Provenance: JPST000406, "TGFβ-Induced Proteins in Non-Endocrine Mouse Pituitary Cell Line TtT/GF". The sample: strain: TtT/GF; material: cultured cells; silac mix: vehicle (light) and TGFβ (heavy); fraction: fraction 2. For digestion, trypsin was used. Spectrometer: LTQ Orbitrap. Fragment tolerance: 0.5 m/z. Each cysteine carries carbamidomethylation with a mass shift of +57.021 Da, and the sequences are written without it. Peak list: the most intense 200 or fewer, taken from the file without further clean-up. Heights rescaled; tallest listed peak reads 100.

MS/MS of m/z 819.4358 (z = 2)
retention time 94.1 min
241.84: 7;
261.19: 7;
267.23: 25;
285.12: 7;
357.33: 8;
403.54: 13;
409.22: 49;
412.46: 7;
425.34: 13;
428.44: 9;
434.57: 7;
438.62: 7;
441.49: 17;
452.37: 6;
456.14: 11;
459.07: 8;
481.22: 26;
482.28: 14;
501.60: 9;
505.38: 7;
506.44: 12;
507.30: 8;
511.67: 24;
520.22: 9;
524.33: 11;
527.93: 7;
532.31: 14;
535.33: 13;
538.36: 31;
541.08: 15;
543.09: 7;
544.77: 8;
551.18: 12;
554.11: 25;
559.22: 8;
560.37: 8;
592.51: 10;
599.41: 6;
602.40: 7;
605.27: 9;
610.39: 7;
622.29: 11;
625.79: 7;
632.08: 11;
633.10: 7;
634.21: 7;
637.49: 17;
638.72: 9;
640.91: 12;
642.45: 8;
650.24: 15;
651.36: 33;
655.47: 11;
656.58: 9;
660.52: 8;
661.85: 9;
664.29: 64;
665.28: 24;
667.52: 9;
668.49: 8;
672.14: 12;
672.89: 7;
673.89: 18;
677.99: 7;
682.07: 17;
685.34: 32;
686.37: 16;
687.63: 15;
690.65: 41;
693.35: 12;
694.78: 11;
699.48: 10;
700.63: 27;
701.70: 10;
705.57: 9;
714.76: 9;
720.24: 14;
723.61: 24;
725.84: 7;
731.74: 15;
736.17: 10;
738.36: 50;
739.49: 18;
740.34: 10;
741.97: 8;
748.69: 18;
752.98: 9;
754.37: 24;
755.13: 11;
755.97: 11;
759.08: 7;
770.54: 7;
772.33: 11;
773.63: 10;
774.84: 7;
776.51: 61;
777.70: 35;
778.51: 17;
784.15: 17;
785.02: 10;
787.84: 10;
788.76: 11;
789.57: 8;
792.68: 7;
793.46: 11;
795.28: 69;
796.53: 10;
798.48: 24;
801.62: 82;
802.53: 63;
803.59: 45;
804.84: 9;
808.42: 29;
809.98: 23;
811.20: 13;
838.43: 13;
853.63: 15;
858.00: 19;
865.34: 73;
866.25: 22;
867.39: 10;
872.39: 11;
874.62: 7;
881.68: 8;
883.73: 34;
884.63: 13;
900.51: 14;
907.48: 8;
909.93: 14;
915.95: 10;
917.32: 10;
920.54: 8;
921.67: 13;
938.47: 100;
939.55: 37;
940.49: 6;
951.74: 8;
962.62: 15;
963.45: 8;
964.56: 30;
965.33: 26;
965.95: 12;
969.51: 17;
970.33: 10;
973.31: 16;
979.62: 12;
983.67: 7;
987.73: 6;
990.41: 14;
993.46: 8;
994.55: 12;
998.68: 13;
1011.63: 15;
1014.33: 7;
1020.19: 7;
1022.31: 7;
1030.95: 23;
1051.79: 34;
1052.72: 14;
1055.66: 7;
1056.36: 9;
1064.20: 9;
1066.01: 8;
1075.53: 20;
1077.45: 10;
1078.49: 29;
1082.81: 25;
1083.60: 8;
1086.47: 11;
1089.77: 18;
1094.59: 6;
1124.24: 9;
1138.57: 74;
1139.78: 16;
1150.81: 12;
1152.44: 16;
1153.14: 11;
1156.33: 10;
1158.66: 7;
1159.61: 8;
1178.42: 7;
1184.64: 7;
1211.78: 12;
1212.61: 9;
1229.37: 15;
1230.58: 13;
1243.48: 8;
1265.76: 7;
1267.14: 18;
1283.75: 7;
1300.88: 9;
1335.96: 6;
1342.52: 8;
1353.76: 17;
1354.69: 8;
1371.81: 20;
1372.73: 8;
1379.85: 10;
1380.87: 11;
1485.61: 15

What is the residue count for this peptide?
15 amino acid residues.

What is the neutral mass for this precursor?
1636.857 Da, obtained as 2 × (m/z − 1.00728).

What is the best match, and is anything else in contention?
  EELQSLISSLEAANK[Label:13C(6)], 0.99

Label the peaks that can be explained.
938.47 is y_9, 1138.57 is y_11, 738.36 is y_7, 409.22 is y_4, 690.65 is y_13(2+), 939.55 is y_9 M+1, 651.36 is y_6, 538.36 is y_5, 808.42 is y_8-NH3, 267.23 is y_2, 739.49 is y_7 M+1, 969.51 is b_9-H2O, 900.51 is b_8, 1380.87 is y_13 M+1, 1379.85 is y_13, 970.33 is b_9-H2O M+1, 520.22 is y_5-H2O, 920.54 is y_9-H2O, 559.22 is a_5, 1283.75 is b_12-NH3

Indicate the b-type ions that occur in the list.
b8.

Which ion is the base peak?
m/z: 938.47 | Ion: y_9 | Description: the last 9 residues (ISSLEAANK), charge 1+

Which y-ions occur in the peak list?
y2, y4, y5, y6, y7, y9, y11 and y13.